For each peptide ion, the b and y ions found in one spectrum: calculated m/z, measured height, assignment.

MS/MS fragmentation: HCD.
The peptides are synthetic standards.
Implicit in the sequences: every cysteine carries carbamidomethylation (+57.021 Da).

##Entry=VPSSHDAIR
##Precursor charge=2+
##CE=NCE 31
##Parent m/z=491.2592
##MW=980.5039
mass/charge  Int. [%]  label
175.12  9  y1
197.13  6  b2
306.17  3  y5++
349.68  5  y6++
359.24  5  y3
393.20  8  y7++
441.73  100  y8++
474.27  4  y4
611.33  5  y5
698.36  8  y6
785.39  22  y7
882.44  10  y8

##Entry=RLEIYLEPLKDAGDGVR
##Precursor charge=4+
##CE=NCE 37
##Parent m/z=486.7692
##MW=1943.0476
mass/charge  Int. [%]  label
175.12  24  y1
270.19  5  b2
274.19  2  y2
331.21  75  y3
343.19  9  y10+++
399.24  73  b3
409.21  30  y8++
446.24  11  y4
465.75  13  y9++
503.26  23  y5
512.32  91  b4
514.28  41  y10++
574.29  54  y6
578.80  1  y11++
675.38  100  b5
689.32  78  y7
788.47  34  b6
817.42  45  y8
917.51  5  b7
930.50  14  y9
1027.55  7  y10

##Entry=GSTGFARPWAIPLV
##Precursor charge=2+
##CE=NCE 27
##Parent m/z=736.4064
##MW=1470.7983
mass/charge  Int. [%]  label
231.17  6  y2
328.22  100  y3
441.31  4  y4
516.26  5  b10++
572.80  6  b11++
621.32  14  b12++
677.34  4  b7
677.87  3  b13++
960.47  1  b9
1022.61  1  y9
1031.51  9  b10
1144.59  82  b11